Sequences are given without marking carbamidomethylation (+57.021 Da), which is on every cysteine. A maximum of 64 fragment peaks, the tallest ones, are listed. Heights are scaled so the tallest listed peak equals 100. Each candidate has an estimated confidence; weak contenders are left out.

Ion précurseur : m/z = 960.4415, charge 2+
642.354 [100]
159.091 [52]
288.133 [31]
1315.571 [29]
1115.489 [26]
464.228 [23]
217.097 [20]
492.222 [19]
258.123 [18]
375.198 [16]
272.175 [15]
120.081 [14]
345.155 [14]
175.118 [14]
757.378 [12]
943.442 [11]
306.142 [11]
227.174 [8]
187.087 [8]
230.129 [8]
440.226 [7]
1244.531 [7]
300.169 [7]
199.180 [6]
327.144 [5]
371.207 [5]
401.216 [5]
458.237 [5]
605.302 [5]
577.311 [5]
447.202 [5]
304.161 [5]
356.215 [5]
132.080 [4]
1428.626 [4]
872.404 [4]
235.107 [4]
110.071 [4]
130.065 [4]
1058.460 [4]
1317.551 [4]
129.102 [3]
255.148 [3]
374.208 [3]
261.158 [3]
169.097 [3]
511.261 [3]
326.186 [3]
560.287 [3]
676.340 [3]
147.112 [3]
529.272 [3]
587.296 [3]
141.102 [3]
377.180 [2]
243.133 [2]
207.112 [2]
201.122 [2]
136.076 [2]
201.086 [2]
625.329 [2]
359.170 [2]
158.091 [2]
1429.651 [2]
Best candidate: FSAWIAEGDADDPAVAER (99%)
Chemical formula: C84H122N22O30
Backbone bonds with an ion: 14 of 17
Order taken from the database: F1-S2, P13-V15
Peak annotations: 175.118 = y1, 304.161 = y2, 375.198 = y3, 642.354 = y6, 757.378 = y7, 872.404 = y8, 943.442 = y9, 1058.460 = y10, 1115.489 = y11, 1244.531 = y12, 1315.571 = y13, 235.107 = b2, 306.142 = b3, 492.222 = b4, 605.302 = b5, 676.340 = b6, 158.091 = y1-17, 625.329 = y6-17, 217.097 = b2-18, 288.133 = b3-18, 587.296 = b5-18, 207.112 = a2, 464.228 = a4, 577.311 = a5, 141.102 = PA-28 internal, 169.097 = PA internal, 201.086 = AE internal, 230.129 = AW-28 internal, 258.123 = AW internal, 272.175 = WI-28 internal, 300.169 = WI internal, 327.144 = SAW-18 internal, 345.155 = SAW internal, 371.207 = AWI internal, 458.237 = SAWI internal, 120.081 = imm F, 159.091 = imm W

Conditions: Protein digestion was performed with trypsin. For these measurements the instrument was Q Exactive. Note that fragments of known charge are reported as if singly charged.